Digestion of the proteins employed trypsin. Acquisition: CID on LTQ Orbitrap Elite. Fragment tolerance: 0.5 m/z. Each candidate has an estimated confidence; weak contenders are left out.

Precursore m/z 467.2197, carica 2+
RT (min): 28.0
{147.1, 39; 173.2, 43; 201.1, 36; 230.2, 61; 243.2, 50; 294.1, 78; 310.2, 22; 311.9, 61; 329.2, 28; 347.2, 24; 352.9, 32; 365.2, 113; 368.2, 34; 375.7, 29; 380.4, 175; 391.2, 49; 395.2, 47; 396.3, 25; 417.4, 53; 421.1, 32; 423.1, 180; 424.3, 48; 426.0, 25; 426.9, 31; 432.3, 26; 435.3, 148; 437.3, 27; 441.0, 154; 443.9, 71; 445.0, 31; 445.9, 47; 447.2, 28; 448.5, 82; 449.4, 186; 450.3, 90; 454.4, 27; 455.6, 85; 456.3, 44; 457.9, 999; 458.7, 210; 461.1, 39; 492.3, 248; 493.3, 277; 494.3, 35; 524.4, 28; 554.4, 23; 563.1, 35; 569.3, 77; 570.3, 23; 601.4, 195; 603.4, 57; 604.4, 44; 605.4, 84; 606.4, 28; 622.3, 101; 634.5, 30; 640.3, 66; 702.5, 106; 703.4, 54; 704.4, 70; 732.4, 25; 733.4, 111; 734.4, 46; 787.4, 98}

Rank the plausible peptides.
[-17.0265]-QSLEQAM[+15.9949]K
Conf.: confident, 98%
Other candidates: none close

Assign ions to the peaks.
147.1 y(1), 365.2 y(3), 493.3 y(4), 622.3 y(5), 569.3 b(5), 640.3 b(6), 787.4 b(7), 347.2 y(3)-H2O, 605.4 y(5)-NH3, 423.1 b(4)-H2O, 457.9 prec-H2O(2+), 494.3 y(4) iso1, 570.3 b(5) iso1, 606.4 y(5)-NH3 iso1

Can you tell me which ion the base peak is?
Ion prec-H2O(2+) is the peak at m/z 457.9: the whole peptide after loss of water.

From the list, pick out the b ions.
b5, b6 and b7.